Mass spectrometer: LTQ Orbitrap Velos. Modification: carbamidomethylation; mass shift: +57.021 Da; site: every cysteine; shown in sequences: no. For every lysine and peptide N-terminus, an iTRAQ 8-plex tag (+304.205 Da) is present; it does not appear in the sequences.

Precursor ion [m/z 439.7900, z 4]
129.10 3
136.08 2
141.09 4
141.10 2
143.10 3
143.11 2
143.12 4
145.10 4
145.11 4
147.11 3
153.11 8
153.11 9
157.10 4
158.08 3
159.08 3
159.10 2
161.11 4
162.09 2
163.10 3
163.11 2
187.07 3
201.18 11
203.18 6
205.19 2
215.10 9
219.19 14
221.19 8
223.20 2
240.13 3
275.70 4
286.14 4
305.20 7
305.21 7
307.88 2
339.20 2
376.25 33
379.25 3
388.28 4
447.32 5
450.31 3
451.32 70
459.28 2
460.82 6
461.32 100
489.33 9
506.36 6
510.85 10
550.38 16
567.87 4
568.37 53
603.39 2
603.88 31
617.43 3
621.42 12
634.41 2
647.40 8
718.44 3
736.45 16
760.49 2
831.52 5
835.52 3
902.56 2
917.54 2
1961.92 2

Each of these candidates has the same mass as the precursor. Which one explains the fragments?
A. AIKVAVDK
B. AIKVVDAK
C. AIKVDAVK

Candidate C, AIKVDAVK.

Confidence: firm
Annotated peaks: 451.32 (y1 +K); 550.38 (y2 +V); 275.70 (y2 2+); 621.42 (y3 +A); 736.45 (y4 +D); 835.52 (y5 +V); 634.41 (y6 2+ +K); 376.25 (b1 +A); 489.33 (b2 +I); 461.32 (b3 2+ +K); 510.85 (b4 2+ +V); 568.37 (b5 2+ +D); 603.88 (b6 2+ +A); 718.44 (y4-H2O); 159.08 (int. DA-CO); 187.07 (int. DA); 215.10 (int. VD); 286.14 (int. VDA); 647.40 (int. KVD); 760.49 (int. IKVD); 305.21 (intact tag)